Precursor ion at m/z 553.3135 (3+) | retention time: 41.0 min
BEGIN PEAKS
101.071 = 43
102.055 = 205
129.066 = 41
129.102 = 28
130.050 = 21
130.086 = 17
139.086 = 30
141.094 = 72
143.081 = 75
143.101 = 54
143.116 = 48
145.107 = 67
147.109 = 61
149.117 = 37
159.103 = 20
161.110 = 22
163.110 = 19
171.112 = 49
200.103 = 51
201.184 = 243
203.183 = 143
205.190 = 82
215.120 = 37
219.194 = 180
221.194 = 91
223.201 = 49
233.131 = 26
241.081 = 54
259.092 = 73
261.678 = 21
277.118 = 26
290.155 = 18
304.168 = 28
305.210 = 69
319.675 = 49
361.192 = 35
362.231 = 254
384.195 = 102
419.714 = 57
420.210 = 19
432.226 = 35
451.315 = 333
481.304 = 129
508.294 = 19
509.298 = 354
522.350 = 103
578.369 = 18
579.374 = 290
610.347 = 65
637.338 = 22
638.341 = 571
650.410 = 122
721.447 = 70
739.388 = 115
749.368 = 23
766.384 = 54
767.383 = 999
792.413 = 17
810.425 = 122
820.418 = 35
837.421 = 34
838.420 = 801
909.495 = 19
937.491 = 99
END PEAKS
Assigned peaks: 101.071 = int. AG-CO | 102.055 = imm E | 129.066 = int. AG | 143.081 = int. AA | 143.116 = int. AV-CO | 171.112 = int. AV | 200.103 = int. AAG | 241.081 = int. EE-H2O | 259.092 = int. EE | 261.678 = y2++ | 277.118 = int. FE | 305.210 = whole tag | 362.231 = b1 | 451.315 = y1 | 481.304 = a2 | 509.298 = b2 | 522.350 = y2 | 579.374 = y3 | 610.347 = a3 | 638.341 = b3 | 650.410 = y4 | 721.447 = y5 | 739.388 = a4 | 749.368 = b4-H2O | 767.383 = b4 | 810.425 = a5 | 838.420 = b5 | 909.495 = a6 | 937.491 = b6
Candidate peptides:
#1 [+304.2054]-GFEEAVAAGAK[+304.2054] (0.99)
Chemical formula: C60[13C]14H120N18[15N]2O22; Precursor mass error: -6.6 ppm; Bonds covered: 10 of 10; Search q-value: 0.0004; From protein: Hydroxymethylglutaryl-CoA lyase, mitochondrial (Hmgcl, P97519); Position in protein: 112-122

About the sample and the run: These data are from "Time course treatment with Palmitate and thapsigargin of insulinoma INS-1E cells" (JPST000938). This one is from Rattus rattus. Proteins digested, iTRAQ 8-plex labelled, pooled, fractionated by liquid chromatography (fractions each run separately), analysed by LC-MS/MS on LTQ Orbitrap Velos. The digestion used trypsin. Instrument = LTQ Orbitrap Velos; fragmentation = HCD.